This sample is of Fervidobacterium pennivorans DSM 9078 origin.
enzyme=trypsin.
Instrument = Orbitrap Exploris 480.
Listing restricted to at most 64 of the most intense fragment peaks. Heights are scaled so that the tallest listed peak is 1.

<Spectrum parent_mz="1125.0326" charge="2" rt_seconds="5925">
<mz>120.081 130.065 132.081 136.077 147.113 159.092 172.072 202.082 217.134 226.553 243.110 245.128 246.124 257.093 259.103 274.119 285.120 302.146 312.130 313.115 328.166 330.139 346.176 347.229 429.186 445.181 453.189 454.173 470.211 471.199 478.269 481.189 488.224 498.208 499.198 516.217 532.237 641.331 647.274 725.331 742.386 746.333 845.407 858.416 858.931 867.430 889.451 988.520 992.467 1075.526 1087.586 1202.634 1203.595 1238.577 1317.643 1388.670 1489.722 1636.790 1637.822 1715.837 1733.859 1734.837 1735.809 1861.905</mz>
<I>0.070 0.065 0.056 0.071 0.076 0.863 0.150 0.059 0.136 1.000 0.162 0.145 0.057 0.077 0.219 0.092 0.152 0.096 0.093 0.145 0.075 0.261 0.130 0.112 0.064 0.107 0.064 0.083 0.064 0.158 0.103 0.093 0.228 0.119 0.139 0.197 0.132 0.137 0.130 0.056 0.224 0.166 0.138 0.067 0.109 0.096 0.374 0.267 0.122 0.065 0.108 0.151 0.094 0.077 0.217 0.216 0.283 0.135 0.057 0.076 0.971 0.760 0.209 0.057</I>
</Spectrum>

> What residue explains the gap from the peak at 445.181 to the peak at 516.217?
The residue matching the gap of 71.036 is alanine (A), residue mass 71.037.

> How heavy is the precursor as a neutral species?
The m/z less the proton mass (1.00728), all multiplied by 2, is 2248.051 Da.

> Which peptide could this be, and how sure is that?
WSNGAPFTADDVVFTYMTVK [near certain, 99%]

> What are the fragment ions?
y1 147.113, y3 347.229, y4 478.269, y5 641.331, y6 742.386, y7 889.451, y8 988.520, y9 1087.586, y10 1202.634, y11 1317.643, y12 1388.670, y13 1489.722, y14 1636.790, y15 1733.859, y15(2+) 867.430, y17 1861.905, b2 274.119, b4 445.181, b5 516.217, y15-H2O 1715.837, y15-H2O(2+) 858.416, b5-H2O 498.208, b5-NH3 499.198, a2 246.124, a5 488.224, NG internal 172.072, SN internal 202.082, PF-CO internal 217.134, NGA internal 243.110, PF internal 245.128, SNG internal 259.103, PFT-H2O internal 328.166, SNGA internal 330.139, PFT internal 346.176, PFTAD internal 532.237, imm(F) 120.081, imm(Y) 136.077, imm(W) 159.092

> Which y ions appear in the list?
y1, y3, y4, y5, y6, y7, y8, y9, y10, y11, y12, y13, y14, y15 and y17.

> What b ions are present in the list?
b2, b4 and b5.

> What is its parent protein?
ABC-type dipeptide transport system, periplasmic component (Ferpe_1462, H9UDD8), residues 96 to 115.

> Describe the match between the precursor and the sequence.
Taking 1125.0328 as the calculated m/z, the error equals -0.2 ppm.